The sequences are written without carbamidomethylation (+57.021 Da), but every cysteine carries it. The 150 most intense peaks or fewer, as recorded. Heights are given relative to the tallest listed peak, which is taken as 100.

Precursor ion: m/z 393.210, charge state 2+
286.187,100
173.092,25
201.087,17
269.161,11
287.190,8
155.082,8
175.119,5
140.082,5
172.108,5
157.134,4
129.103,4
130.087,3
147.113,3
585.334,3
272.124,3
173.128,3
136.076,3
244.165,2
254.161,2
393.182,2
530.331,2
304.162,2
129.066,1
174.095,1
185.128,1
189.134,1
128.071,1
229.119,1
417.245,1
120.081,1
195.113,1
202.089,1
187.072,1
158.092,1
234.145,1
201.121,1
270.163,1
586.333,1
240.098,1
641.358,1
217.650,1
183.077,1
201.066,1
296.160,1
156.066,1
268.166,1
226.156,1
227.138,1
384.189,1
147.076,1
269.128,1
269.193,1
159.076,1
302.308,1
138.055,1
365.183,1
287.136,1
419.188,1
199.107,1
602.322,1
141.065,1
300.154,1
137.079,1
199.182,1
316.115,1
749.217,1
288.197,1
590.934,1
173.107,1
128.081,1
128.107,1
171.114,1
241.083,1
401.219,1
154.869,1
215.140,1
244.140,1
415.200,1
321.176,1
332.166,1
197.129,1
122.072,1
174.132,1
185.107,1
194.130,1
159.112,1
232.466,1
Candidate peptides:
* EAAAAQPK [high, 95%]
Formula: C33H56N10O12 | Share of listed intensity explained: 25% | Cleavages seen: 4 of 7 | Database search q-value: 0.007 | Protein match: Protein disulfide-isomerase-like protein of the testis (Pdilt, Q9DAN1) | Taxon: Mus musculus | Order not shown by the fragments: E1-A2, A4-Q6
Peak annotations: 173.092 [a(2)], 201.087 [b(2)], 129.103 [y(1)-18], 130.087 [y(1)-17], 147.113 [y(1)], 585.334 [y(6)], 272.124 [b(3)], 244.165 [y(2)], 174.095 [a(2) iso1], 202.089 [b(2) iso1], 586.333 [y(6) iso1], 183.077 [b(2)-18], 226.156 [y(2)-18], 227.138 [y(2)-17]

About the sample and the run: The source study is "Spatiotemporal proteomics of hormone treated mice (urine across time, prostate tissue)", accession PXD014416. The sample was sourced from Mus musculus. Urine: 3 kDa filter, urea in-solution trypsin digestion, C18 desalting. Prostate: SDS/deoxycholate homogenization, 30 kDa filter-aided trypsin digestion, SCX and C18 cleanup. NanoLC C18, Q Exactive HF, top-15 DDA HCD, label-free. Experimental condition: material: prostate; treatment: untreated; time: 8 weeks. Proteins were subjected to digestion with trypsin. Spectra were acquired by HCD fragmentation.